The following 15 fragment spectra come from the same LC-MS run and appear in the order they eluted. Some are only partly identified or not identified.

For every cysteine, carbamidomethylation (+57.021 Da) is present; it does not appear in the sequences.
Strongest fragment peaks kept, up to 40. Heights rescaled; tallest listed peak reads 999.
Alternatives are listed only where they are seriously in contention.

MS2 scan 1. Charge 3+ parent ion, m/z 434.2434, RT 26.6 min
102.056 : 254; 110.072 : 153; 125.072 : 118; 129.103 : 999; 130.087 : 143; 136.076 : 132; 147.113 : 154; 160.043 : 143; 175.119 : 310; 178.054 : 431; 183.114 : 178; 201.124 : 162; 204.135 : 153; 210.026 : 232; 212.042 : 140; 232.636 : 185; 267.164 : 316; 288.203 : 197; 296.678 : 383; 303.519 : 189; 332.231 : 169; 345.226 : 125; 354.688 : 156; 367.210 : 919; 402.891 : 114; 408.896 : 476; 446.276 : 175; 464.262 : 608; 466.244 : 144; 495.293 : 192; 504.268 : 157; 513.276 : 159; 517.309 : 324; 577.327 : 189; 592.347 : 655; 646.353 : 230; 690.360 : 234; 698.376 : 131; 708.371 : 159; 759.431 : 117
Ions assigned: 147.11 is y1, 204.14 is y2, 332.23 is y3, 495.29 is y4, 592.35 is y5, 296.68 is y5^2, 708.37 is b6, 354.69 is b6^2, 129.10 is y1-18, 130.09 is y1-17, 577.33 is y10-17^2, 367.21 is b3-18, 464.26 is b4-18, 232.64 is b4-18^2, 690.36 is b6-18, 102.06 is a1, 201.12 is a2, 136.08 is Imm-Y
Top hit: EVRPPEPYKGK selected as M+1 (99%)
Modified residues: none; Chemical formula: C59H94N16O17; Precursor neutral mass: 1299.708 Da (M+1 peak)

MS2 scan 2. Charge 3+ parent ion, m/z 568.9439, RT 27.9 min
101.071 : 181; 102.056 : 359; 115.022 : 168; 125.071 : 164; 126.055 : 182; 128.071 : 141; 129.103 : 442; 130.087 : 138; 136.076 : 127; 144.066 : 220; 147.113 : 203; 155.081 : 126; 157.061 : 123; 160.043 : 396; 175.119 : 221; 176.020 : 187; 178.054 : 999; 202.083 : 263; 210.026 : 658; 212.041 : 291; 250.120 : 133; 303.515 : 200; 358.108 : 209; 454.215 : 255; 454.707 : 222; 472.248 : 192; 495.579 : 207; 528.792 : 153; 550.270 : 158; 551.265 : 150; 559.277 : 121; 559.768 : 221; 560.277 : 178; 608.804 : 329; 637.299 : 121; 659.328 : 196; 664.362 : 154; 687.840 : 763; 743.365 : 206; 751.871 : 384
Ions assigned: 175.12 is y1, 472.25 is y7^2, 528.79 is y8^2, 608.80 is y9^2, 659.33 is y10^2, 687.84 is y11^2, 751.87 is y12^2, 202.08 is b2, 743.37 is y12-17^2, 101.07 is Imm-Q
Top hit: SNQGTCINQRPICR selected as M+1 (99%)
Modified residues: only the fixed ones; Chemical formula: C66H114N26O23S2; Precursor neutral mass: 1703.810 Da (M+1 peak)

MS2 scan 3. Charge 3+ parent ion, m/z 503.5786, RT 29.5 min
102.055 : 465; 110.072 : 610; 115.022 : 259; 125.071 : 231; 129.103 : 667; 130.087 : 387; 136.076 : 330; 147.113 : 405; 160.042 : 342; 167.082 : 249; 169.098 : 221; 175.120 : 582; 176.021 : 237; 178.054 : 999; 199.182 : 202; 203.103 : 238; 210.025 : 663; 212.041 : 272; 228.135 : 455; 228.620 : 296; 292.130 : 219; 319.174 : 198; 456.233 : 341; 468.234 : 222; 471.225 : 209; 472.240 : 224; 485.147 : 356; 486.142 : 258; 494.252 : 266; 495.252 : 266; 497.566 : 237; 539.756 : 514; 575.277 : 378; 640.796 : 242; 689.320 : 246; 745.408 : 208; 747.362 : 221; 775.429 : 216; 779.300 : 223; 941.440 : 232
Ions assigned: 175.12 is y1, 319.17 is y3, 456.23 is y4, 228.62 is y4^2, 941.44 is y9, 471.23 is y9^2, 539.76 is y10^2, 575.28 is y11^2, 640.80 is y12^2, 228.14 is b2, 497.57 is p-17^3, 102.06 is Imm-E, 110.07 is Imm-H
Top hit: LNMAHGELADHSGR selected as M+1 (99%)
Modified residues: none; Chemical formula: C61H98N22O21S; Precursor neutral mass: 1507.714 Da (M+1 peak)

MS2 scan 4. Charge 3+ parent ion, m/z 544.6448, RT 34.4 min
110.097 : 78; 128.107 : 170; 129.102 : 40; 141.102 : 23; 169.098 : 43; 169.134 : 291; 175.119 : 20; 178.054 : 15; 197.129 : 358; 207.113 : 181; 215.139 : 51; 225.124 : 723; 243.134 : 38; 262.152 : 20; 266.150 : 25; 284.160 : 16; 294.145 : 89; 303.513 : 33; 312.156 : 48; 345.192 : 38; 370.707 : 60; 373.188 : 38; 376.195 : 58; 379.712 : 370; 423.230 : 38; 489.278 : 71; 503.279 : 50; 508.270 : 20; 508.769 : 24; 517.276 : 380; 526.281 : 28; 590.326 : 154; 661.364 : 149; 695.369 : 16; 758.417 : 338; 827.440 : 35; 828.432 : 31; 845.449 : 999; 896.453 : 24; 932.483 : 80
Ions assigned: 175.12 is y1, 262.15 is y2, 695.37 is y13^2, 345.19 is y3-18
Top hit: KLASVDKANVLETSR selected as M+1 (40%); alternatively something else (60%)
Precursor neutral mass: 1630.913 Da (M+1 peak)

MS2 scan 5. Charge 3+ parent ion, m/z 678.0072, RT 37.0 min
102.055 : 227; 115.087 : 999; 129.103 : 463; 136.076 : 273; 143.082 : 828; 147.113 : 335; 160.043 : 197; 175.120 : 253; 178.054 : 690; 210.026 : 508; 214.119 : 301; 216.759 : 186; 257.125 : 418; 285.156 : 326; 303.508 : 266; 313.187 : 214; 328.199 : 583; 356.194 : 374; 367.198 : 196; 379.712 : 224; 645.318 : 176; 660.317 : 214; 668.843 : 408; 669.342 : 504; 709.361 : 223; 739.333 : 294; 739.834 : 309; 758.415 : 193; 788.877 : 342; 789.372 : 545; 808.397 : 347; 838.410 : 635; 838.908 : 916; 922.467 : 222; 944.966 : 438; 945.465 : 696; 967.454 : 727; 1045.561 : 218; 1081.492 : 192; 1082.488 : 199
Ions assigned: 147.11 is y1, 367.20 is y3, 967.45 is y8, 1081.49 is y9, 788.88 is y14^2, 838.41 is y15^2, 944.97 is y18^2, 143.08 is b2, 257.13 is b4, 356.19 is b5, 129.10 is y1-18, 115.09 is a2, 328.20 is a5, 214.12 is GGV internal, 285.16 is AGGV internal, 313.19 is GGVV internal, 102.06 is Imm-E, 136.08 is Imm-Y, 789.37 is y14^2 iso1, 838.91 is y15^2 iso1, 945.47 is y18^2 iso1, 1082.49 is y9 iso1
Top hit: AAGGVVVTASHNPPEYNGYK selected as M+1 (90%)
Modified residues: none; Chemical formula: C90H135N25O29; Precursor neutral mass: 2031.000 Da (M+1 peak)

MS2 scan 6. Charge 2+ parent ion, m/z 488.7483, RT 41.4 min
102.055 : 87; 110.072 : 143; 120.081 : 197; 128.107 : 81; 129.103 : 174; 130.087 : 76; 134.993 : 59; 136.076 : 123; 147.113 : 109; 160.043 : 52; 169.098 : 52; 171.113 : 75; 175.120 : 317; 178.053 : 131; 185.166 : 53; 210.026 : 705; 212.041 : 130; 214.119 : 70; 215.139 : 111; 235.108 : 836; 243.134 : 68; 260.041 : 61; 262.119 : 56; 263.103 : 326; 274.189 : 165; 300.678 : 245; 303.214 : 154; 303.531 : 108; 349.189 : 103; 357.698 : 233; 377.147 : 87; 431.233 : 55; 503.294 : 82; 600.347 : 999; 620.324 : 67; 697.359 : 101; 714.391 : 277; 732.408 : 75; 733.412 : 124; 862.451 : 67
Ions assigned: 175.12 is y1, 303.21 is y2, 503.29 is y4, 600.35 is y5, 300.68 is y5^2, 714.39 is y6, 357.70 is y6^2, 431.23 is y7^2, 263.10 is b2, 377.15 is b3, 697.36 is y6-17, 349.19 is y6-17^2, 235.11 is a2, 169.10 is PA internal, 262.12 is FN internal, 102.06 is Imm-E, 120.08 is Imm-F
Top hit: DFNPAEKR (99%)
Modified residues: none; Chemical formula: C42H65N13O14; Mass error: +4.8 ppm; Precursor neutral mass: 975.482 Da

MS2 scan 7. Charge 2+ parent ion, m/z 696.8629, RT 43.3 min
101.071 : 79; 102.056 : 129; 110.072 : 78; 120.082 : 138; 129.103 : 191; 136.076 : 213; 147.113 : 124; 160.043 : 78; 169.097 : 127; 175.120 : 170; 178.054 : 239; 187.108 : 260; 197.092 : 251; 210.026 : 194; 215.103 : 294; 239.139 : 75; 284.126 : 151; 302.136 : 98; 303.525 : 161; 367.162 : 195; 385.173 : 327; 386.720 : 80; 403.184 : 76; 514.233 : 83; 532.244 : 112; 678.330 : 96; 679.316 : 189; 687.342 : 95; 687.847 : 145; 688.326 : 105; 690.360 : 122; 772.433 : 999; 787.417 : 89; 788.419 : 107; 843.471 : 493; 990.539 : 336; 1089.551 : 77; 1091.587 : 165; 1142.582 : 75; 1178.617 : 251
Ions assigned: 175.12 is y1, 772.43 is y7, 386.72 is y7^2, 843.47 is y8, 990.54 is y9, 1091.59 is y10, 1178.62 is y11, 215.10 is b2, 302.14 is b3, 403.18 is b4, 197.09 is b2-18, 284.13 is b3-18, 385.17 is b4-18, 532.24 is b5-18, 187.11 is a2, 169.10 is AP internal, 120.08 is Imm-F
Top hit: (+42.01)-TASTFAPNATITR (85%); alternatively something else (15%)
Modified residues: acetylation on the N-terminus; Chemical formula: C60H97N17O21; Mass error: +4.8 ppm; Precursor neutral mass: 1391.711 Da

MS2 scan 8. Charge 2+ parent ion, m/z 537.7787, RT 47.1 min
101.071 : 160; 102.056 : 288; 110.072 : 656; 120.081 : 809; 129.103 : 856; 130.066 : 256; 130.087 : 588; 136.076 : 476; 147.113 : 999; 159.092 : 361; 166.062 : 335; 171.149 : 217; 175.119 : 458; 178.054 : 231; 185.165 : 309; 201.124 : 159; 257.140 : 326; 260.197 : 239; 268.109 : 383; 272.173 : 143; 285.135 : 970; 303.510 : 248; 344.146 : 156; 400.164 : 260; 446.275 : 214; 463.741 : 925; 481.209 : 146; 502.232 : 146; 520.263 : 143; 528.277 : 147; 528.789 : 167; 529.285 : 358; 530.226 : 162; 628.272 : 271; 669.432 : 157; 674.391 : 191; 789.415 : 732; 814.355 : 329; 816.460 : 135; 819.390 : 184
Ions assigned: 147.11 is y1, 260.20 is y2, 446.28 is y3, 674.39 is y5, 789.42 is y6, 463.74 is y7^2, 285.14 is b2, 400.16 is b3, 628.27 is b5, 814.36 is b6, 129.10 is y1-18, 130.09 is y1-17, 257.14 is a2, 528.28 is p-18^2, 344.15 is DID internal, 530.23 is DIDW internal, 110.07 is Imm-H, 120.08 is Imm-F, 159.09 is Imm-W
Top hit: FHDIDWIK selected as M+1 (99%)
Modified residues: none; Chemical formula: C52H72N12O13; Precursor neutral mass: 1073.543 Da (M+1 peak)

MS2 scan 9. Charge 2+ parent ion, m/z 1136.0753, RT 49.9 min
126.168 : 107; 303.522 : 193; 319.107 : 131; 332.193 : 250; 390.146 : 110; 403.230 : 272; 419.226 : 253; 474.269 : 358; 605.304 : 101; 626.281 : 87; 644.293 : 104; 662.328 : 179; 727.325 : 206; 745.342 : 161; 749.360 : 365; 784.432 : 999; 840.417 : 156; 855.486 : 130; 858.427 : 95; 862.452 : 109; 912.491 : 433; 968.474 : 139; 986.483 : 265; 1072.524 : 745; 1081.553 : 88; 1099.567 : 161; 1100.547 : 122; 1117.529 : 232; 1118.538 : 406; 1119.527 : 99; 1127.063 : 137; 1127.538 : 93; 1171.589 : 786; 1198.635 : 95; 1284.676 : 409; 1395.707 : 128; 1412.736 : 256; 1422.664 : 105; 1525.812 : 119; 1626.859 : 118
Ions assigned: 332.19 is y3, 403.23 is y4, 474.27 is y5, 784.43 is y8, 912.49 is y10, 1072.52 is y11, 1171.59 is y12, 1284.68 is y13, 1412.74 is y14, 1525.81 is y15, 1626.86 is y16, 644.29 is b7, 745.34 is b8, 858.43 is b9, 986.48 is b10, 1099.57 is b11, 1198.64 is b12, 1395.71 is y14-17, 626.28 is b7-18, 727.33 is b8-18, 840.42 is b9-18, 968.47 is b10-18, 1081.55 is b11-18, 1127.06 is p-17^2
Top hit: IDAGTGETLQIVCGAPNVAAGQK selected as M+1 (99%)
Modified residues: only the fixed ones; Chemical formula: C95H160N28O34S; Precursor neutral mass: 2270.136 Da (M+1 peak)

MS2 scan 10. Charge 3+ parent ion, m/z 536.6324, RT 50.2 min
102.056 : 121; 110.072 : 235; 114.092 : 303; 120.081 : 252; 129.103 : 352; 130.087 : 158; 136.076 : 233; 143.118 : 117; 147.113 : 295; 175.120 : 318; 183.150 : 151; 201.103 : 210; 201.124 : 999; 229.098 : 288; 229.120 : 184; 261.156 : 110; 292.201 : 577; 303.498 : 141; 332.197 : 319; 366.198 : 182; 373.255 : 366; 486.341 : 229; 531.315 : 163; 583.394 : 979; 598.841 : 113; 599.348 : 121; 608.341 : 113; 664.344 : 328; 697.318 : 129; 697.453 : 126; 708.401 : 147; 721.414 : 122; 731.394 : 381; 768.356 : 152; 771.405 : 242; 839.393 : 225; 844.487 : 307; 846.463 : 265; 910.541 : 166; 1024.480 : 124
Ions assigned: 175.12 is y1, 373.26 is y3, 486.34 is y4, 583.39 is y5, 292.20 is y5^2, 910.54 is y9, 229.12 is b2, 768.36 is b7, 839.39 is b8, 1024.48 is b10, 201.12 is a2, 110.07 is Imm-H
Top hit: DIAM(+15.99)HIAAANPLVVR selected as M+1 (95%)
Modified residues: oxidation on M4; Chemical formula: C70H119N21O20S; Precursor neutral mass: 1606.875 Da (M+1 peak)

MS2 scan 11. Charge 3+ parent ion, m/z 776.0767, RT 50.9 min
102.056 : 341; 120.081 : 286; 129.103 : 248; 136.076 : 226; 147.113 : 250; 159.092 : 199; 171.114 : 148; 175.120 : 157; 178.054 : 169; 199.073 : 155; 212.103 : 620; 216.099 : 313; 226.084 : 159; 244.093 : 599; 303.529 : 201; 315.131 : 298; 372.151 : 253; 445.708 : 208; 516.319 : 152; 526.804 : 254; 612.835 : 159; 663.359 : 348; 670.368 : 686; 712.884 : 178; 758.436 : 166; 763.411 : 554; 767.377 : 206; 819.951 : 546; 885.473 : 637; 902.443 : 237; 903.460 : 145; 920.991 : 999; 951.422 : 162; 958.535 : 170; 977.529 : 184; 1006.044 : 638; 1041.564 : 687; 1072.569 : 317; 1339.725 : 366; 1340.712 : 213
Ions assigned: 175.12 is y1, 526.80 is y9^2, 663.36 is y12^2, 712.88 is y13^2, 763.41 is y14^2, 819.95 is y15^2, 885.47 is y16^2, 920.99 is y17^2, 977.53 is y18^2, 1006.04 is y19^2, 1041.56 is y20^2, 244.09 is b2, 315.13 is b3, 372.15 is b4, 226.08 is b2-18, 216.10 is a2, 171.11 is GL internal, 102.06 is Imm-E
Top hit: NEAGLAMLTVTGDNVQVRPSPR selected as M+1 (99%)
Modified residues: none; Chemical formula: C97H165N31O33S; Precursor neutral mass: 2325.208 Da (M+1 peak)

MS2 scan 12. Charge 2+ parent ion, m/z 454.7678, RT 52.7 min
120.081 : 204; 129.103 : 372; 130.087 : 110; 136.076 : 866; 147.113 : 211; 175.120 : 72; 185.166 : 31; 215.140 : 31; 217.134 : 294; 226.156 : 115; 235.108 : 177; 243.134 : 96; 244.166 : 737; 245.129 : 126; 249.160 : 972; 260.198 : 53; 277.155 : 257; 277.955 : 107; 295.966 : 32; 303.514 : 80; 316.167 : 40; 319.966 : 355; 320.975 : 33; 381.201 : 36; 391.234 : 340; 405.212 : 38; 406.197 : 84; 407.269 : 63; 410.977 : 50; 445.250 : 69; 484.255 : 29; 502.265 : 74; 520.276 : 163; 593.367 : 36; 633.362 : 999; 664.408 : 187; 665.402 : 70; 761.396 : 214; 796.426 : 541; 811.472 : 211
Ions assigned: 147.11 is y1, 260.20 is y2, 407.27 is y3, 593.37 is y5, 664.41 is y6, 811.47 is y7, 245.13 is b2, 316.17 is b3, 502.27 is b5, 129.10 is y1-18, 130.09 is y1-17, 484.26 is b5-18, 217.13 is a2, 120.08 is Imm-F
Top hit: PFASVFLK (99%)
Modified residues: none; Chemical formula: C46H69N9O10; Mass error: +4.7 ppm; Precursor neutral mass: 907.521 Da

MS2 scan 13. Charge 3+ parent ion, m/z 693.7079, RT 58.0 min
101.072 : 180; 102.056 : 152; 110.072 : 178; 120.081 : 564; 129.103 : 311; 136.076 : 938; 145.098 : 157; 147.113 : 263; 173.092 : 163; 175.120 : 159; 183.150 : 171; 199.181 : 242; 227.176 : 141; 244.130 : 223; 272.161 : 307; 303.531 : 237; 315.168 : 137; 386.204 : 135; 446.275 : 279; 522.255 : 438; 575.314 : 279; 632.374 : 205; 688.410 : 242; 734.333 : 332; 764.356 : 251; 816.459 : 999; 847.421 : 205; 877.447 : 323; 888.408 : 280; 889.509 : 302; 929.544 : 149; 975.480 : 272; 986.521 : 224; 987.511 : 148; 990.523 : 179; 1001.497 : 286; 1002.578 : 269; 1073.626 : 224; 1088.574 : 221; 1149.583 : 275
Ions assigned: 147.11 is y1, 522.26 is y4, 764.36 is y6, 877.45 is y7, 990.52 is y8, 734.33 is b6, 847.42 is b7, 975.48 is b8, 1088.57 is b9, 129.10 is y1-18, 244.13 is y2-18, 101.07 is Imm-Q, 102.06 is Imm-E, 120.08 is Imm-F, 136.08 is Imm-Y
Top hit: KVDDFELQLLLNQPYDK selected as M+1 (99%)
Modified residues: none; Chemical formula: C95H148N22O30; Precursor neutral mass: 2078.102 Da (M+1 peak)

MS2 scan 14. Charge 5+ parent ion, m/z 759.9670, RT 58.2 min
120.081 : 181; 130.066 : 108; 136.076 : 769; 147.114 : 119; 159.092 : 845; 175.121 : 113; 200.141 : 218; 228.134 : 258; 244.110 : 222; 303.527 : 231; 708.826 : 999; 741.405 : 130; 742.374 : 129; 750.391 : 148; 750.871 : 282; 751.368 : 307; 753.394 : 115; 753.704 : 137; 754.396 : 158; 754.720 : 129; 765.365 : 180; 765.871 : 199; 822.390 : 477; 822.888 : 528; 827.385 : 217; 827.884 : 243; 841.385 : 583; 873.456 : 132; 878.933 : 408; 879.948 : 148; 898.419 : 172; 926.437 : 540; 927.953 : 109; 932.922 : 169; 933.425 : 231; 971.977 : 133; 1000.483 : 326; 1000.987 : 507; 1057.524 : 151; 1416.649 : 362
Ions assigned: 175.12 is y1, 1416.65 is y11, 708.83 is y11^2, 765.37 is y12^2, 822.39 is y13^2, 878.93 is y14^2, 971.98 is y15^2, 898.42 is y23^3, 841.39 is b16^2, 926.44 is b18^2, 200.14 is IN-28 internal, 228.13 is IN internal, 244.11 is GW internal, 120.08 is Imm-F, 136.08 is Imm-Y, 159.09 is Imm-W, 765.87 is y12^2 iso1, 822.89 is y13^2 iso1
Top hit: LAHEQLHNGTGTGSDYLGWINLPFDYDKEEFAR selected as M+2 (40%); alternatively LAHEQLHN(+0.98)GTGTGSDYLGWINLPFDYDKEEFAR selected as M+1 (40%); alternatively LAHEQLHNGTGTGSDYLGWIN(+0.98)LPFDYDKEEFAR selected as M+1 (5%); alternatively something else (15%)
Either deamidation, or the instrument picked a heavier isotope.
Precursor neutral mass: 3794.799 Da (M+2 peak)

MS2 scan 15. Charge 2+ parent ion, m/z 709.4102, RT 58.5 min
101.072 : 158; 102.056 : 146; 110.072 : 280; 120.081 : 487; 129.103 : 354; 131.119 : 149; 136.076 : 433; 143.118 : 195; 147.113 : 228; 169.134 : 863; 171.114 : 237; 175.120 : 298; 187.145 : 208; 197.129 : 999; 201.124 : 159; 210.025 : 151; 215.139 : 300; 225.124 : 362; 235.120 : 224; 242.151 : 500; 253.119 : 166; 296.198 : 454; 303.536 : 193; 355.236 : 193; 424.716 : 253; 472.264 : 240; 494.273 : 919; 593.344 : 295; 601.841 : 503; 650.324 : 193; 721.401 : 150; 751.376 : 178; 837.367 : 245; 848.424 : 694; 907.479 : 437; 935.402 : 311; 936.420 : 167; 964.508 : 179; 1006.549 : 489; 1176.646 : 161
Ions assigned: 494.27 is y5, 593.34 is y6, 721.40 is y7, 907.48 is y8, 1006.55 is y9, 601.84 is y11^2, 215.14 is b2, 242.15 is y3-18, 197.13 is b2-18, 187.15 is a2, 296.20 is PVV internal, 101.07 is Imm-Q, 110.07 is Imm-H
Top hit: LTPVVWQVPHIGA selected as M+1 (99%)
Modified residues: none; Chemical formula: C68H105N17O16; Precursor neutral mass: 1416.806 Da (M+1 peak)

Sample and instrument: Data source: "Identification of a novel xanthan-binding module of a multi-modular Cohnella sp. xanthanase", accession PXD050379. Organism: Cohnella sp. Sample details: strain: 56 VKM B-36720; genome: JAZDQE000000000; material: culture supernatant (secretome); extract: in-gel tryptic digest. Enzyme used for proteolysis: trypsin. Precursors were fragmented using HCD; instrument: Q Exactive HF.